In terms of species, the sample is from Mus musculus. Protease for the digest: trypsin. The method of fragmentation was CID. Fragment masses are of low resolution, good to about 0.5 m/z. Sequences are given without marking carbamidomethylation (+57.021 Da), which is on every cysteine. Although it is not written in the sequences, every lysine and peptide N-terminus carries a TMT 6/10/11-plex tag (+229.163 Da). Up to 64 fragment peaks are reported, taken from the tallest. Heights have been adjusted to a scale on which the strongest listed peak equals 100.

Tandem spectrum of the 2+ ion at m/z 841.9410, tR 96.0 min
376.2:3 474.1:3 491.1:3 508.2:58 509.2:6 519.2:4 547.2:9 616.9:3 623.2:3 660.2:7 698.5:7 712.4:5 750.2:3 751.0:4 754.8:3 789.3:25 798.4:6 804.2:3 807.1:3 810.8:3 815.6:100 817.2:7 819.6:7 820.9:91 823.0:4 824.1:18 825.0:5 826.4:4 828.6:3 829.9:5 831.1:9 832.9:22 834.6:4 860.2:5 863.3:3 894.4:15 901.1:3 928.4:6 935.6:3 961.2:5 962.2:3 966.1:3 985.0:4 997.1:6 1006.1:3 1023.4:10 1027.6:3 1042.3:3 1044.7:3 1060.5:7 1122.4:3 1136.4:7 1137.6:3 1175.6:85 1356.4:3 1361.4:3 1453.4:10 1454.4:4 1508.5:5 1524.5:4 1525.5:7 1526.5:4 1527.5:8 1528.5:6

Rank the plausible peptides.
PGYLEATVDWFR
Probability correct: 0.99

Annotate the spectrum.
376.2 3 unknown
474.1 3 unknown
491.1 3 y3-NH3
508.2 58 y3
509.2 6 y3 M+1
519.2 4 a3
547.2 9 b3
616.9 3 unknown
623.2 3 y4
660.2 7 b4
698.5 7 unknown
712.4 5 unknown
750.2 3 unknown
751.0 4 unknown
754.8 3 unknown
789.3 25 b5
798.4 6 unknown
804.2 3 unknown
807.1 3 unknown
810.8 3 unknown
815.6 100 unknown
817.2 7 unknown
819.6 7 unknown
820.9 91 unknown
823.0 4 unknown
824.1 18 unknown
825.0 5 unknown
826.4 4 unknown
828.6 3 unknown
829.9 5 unknown
831.1 9 unknown
832.9 22 precursor-H2O++
834.6 4 unknown
860.2 5 unknown
863.3 3 unknown
894.4 15 y7
901.1 3 unknown
928.4 6 unknown
935.6 3 unknown
961.2 5 unknown
962.2 3 unknown
966.1 3 unknown
985.0 4 unknown
997.1 6 unknown
1006.1 3 unknown
1023.4 10 y8
1027.6 3 unknown
1042.3 3 unknown
1044.7 3 unknown
1060.5 7 b8
1122.4 3 unknown
1136.4 7 unknown
1137.6 3 unknown
1175.6 85 b9
1356.4 3 unknown
1361.4 3 unknown
1453.4 10 unknown
1454.4 4 unknown
1508.5 5 unknown
1524.5 4 unknown
1525.5 7 unknown
1526.5 4 unknown
1527.5 8 unknown
1528.5 6 unknown

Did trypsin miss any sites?
There are none.

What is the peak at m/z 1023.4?
Identity of m/z 1023.4: y8 - the last 8 residues (EATVDWFR), charge 1+.

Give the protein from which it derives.
Inorganic pyrophosphatase (Ppa1, Q9D819), residues 180 to 191.

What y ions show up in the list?
y3, y4, y7 and y8.